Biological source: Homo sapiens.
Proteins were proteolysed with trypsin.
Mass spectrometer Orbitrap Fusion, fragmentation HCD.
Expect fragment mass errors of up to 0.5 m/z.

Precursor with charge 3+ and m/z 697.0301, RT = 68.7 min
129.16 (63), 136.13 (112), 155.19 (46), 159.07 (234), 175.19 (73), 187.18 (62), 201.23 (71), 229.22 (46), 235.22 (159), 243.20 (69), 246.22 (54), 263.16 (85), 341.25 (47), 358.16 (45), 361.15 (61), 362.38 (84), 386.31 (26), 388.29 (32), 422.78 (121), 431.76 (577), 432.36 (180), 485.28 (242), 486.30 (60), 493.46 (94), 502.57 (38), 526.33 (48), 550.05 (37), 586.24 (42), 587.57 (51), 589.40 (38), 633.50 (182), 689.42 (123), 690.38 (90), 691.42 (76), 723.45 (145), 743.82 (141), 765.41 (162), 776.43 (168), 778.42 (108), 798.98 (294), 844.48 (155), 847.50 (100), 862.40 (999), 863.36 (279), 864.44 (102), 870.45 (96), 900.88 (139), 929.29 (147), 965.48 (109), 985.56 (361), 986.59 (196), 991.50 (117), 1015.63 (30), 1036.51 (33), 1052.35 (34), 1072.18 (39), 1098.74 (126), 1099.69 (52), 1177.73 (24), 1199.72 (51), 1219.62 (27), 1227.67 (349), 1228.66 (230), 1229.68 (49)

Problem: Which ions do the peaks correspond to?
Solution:
* 175.19 = y1
* 361.15 = y3
* 765.41 = y7
* 862.40 = y8
* 431.76 = y8²⁺
* 991.50 = y9
* 1219.62 = y11
* 263.16 = b2
* 386.31 = b7²⁺
* 870.45 = b8
* 985.56 = b9
* 493.46 = b9²⁺
* 1098.74 = b10
* 550.05 = b10²⁺
* 1227.67 = b11
* 589.40 = y5-H2O
* 844.48 = y8-H2O
* 778.42 = y15-H2O²⁺
* 235.22 = a2
* 136.13 = imm Y
* 863.36 = y8 iso1
* 986.59 = b9 iso1
* 1099.69 = b10 iso1
* 1228.66 = b11 iso1

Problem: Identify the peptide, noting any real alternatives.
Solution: YVPRAALVDLEPGTMDSVR
Confidence: very strong

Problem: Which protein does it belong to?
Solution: Tubulin beta-6 chain (TUBB6, Q9BUF5), residues 59 to 77.

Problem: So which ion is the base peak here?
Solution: mz=862.40; ion=y8; description=the last 8 residues (PGTMDSVR), charge 1+

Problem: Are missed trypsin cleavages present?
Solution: 1, after R4.